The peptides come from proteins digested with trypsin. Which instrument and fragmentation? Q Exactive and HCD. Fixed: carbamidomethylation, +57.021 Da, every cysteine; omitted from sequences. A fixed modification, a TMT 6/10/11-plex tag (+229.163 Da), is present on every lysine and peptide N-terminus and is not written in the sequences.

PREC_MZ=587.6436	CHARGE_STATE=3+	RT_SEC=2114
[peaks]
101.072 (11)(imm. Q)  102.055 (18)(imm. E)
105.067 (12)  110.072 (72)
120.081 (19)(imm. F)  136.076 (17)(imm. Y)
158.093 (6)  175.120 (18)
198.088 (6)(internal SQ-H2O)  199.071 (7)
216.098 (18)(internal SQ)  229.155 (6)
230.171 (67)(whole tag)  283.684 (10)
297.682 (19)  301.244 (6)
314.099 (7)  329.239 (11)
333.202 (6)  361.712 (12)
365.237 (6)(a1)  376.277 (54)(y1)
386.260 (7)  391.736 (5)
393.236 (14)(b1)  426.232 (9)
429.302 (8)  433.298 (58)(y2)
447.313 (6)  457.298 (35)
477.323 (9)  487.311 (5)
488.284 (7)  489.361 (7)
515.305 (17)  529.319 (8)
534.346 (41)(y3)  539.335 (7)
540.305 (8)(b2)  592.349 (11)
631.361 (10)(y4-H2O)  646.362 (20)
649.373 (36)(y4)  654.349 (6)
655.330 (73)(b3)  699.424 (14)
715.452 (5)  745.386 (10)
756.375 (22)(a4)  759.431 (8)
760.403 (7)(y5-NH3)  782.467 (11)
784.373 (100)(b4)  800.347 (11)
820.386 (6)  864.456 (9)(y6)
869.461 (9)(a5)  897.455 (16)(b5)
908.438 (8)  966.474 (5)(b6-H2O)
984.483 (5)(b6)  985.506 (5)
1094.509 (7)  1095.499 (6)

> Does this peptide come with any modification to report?
No modifications to list.

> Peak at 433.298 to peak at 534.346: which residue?
The gap amounts to 101.048; the matching residue is threonine (T) at residue mass 101.048.

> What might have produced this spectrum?
1. YFDEISQDTGK	secure

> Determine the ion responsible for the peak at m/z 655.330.
The ion at m/z 655.330 is b3, corresponding to the first 3 residues (YFD), charge 1+.